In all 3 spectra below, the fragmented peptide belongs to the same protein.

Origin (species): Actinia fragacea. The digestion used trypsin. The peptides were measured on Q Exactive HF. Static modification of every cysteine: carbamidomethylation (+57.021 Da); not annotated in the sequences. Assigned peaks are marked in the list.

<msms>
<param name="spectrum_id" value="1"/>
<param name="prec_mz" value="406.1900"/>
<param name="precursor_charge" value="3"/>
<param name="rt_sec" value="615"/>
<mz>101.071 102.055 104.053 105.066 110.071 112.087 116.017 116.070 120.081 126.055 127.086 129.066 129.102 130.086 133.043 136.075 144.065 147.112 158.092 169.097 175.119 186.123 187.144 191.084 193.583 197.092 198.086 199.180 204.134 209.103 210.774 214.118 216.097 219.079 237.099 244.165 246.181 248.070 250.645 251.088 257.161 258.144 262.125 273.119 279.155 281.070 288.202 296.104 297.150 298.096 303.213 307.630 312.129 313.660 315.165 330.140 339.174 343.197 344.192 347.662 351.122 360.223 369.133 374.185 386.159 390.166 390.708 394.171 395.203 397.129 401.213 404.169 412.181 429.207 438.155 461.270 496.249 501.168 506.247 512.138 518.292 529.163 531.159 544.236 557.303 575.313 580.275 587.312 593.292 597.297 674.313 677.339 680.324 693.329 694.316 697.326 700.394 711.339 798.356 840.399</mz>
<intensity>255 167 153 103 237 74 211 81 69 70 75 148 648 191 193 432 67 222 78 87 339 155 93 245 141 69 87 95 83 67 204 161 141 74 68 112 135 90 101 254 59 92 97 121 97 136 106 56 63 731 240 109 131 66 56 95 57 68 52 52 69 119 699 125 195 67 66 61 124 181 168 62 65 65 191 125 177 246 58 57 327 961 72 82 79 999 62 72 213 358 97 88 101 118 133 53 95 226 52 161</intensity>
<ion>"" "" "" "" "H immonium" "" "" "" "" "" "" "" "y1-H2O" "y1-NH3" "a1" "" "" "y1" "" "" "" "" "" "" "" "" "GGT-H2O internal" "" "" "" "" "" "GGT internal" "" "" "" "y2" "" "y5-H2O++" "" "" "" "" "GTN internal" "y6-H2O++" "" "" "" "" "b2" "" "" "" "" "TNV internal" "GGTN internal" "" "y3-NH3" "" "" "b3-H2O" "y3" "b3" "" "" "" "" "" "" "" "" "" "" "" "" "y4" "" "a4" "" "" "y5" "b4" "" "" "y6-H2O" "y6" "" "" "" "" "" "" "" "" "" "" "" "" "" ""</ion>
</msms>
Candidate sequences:
  CHACIGGTNVK [99%]

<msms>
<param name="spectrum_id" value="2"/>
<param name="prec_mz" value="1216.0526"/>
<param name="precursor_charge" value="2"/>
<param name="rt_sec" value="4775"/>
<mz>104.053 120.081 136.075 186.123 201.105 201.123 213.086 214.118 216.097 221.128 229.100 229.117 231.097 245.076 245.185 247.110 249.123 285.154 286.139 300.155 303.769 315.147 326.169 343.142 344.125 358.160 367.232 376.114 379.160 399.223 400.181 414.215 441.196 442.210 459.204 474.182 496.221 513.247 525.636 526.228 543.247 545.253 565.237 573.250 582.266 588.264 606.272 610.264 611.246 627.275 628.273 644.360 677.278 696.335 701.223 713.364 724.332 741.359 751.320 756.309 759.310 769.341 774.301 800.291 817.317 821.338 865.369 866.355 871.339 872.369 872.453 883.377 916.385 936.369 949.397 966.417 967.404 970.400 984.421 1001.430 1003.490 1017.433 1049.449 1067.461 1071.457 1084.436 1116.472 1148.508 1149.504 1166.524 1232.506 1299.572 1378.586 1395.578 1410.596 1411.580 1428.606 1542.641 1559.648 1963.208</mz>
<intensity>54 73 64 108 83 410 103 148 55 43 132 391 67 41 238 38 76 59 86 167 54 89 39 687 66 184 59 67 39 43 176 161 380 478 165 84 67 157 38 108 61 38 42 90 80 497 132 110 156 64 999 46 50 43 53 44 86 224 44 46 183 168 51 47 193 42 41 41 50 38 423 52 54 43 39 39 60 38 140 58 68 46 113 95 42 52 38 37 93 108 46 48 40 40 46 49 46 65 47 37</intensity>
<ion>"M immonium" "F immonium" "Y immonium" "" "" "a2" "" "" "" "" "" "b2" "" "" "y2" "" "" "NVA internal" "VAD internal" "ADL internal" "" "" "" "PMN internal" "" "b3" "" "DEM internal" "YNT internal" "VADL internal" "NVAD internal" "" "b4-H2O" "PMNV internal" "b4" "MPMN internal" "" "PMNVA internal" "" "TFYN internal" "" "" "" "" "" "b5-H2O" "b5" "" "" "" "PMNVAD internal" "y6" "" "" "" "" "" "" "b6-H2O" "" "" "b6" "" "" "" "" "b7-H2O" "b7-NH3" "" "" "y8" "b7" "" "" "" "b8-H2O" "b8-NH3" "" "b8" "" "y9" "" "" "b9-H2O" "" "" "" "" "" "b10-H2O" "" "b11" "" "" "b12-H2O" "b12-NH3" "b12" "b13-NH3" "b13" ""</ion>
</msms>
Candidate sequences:
  DIETFYNTTVDEMPMNVADLI [99%]

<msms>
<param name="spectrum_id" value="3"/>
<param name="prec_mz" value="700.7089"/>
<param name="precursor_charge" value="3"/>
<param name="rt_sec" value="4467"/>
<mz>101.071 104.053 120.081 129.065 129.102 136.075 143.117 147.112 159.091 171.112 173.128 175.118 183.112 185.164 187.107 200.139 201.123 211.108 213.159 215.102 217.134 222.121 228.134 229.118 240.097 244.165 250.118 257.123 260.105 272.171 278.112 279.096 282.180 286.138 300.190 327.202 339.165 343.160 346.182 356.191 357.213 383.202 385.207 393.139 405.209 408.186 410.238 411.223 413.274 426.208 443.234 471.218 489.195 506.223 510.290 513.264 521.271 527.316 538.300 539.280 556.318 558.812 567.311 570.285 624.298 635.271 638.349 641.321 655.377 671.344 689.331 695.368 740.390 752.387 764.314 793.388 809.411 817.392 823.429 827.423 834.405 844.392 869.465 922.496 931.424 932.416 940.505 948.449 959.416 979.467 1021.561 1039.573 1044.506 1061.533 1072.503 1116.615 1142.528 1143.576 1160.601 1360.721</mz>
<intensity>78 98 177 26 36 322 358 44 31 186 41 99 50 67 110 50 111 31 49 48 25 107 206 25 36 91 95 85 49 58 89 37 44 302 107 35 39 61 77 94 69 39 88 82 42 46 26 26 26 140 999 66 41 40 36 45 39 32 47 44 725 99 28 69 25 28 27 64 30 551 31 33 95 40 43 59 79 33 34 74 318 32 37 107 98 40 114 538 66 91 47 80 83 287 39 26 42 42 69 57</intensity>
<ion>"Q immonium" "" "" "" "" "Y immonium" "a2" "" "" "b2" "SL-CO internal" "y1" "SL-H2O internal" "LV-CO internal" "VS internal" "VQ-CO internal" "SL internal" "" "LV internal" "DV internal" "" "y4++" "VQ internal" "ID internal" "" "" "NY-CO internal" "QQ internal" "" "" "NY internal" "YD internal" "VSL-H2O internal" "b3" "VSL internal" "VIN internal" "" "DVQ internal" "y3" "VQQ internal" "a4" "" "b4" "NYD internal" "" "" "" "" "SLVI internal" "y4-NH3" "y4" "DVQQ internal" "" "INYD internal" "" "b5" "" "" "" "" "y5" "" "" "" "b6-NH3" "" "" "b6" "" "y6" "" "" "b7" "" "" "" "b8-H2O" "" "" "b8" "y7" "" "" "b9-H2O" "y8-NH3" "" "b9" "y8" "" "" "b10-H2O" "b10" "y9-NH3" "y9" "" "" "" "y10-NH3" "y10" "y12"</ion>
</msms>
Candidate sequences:
  GIDVQQVSLVINYDLPGNR [99%]

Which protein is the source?
RNA helicase (LOC116293930, A0A6P8HNP3, Actinia tenebrosa).

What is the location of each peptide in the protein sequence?
CHACIGGTNVK (137-147), GIDVQQVSLVINYDLPGNR (341-359), DIETFYNTTVDEMPMNVADLI (392-412).

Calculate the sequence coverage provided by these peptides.
12%, that is 51 of 412 residues.